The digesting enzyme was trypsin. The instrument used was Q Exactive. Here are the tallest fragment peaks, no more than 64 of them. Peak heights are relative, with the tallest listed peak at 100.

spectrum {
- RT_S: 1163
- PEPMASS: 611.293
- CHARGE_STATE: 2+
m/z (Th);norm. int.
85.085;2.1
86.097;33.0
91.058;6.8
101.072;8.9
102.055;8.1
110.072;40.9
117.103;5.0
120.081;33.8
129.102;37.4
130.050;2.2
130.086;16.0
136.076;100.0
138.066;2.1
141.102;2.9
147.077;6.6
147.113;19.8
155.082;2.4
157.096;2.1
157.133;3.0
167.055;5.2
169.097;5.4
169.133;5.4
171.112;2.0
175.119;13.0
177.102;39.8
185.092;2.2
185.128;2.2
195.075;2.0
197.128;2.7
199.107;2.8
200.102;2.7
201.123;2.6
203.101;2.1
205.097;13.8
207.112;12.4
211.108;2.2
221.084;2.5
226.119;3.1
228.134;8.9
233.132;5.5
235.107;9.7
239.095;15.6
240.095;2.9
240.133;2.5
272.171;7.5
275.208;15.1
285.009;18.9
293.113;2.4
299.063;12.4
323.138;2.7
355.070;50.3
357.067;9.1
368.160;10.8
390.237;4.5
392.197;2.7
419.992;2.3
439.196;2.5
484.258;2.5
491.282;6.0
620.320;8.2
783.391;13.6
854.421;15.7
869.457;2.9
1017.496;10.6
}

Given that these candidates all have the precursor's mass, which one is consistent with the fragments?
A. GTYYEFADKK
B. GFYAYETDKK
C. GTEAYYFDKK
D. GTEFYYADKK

Best fit: B
b and y ions with a match: 3 for A, 12 for B, 3 for C and 3 for D.

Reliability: 0.99
Ions assigned: 102.055 is E immonium; 120.081 is F immonium; 129.102 is y1-H2O+; 130.086 is y1-NH3+; 136.076 is Y immonium; 147.113 is y1+; 177.102 is a2+; 205.097 is b2+; 207.112 is YA-CO internal; 235.107 is YA internal; 275.208 is y2+; 293.113 is YE internal; 368.160 is b3+; 390.237 is y3+; 392.197 is y6++; 439.196 is b4+; 491.282 is y4+; 620.320 is y5+; 783.391 is y6+; 854.421 is y7+; 1017.496 is y8+